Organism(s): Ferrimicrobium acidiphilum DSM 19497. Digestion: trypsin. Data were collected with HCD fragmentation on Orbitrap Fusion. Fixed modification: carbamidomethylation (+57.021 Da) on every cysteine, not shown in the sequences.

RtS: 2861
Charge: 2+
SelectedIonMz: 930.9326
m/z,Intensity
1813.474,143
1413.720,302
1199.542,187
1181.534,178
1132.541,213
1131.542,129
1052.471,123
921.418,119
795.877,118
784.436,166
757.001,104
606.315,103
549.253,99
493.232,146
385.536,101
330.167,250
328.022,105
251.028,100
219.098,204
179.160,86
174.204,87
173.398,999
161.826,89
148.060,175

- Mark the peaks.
  y1: 148.06
y2: 219.10
b3: 330.17
b4: 493.23
y6: 549.25
b5: 606.32
b8: 921.42
b9: 1052.47
b10-H2O: 1181.53
b10: 1199.54

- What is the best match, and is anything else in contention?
  TDLYLADEMFITGTAAE, probability 0.99

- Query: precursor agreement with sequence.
  Theory gives m/z 930.9322; the error is then +0.4 ppm.

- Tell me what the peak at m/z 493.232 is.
  The annotation at m/z 493.232 is b4, which stands for the first 4 residues (TDLY), charge 1+.

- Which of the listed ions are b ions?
  b3, b4, b5, b8, b9 and b10.

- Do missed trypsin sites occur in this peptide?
  Missed cleavages: none.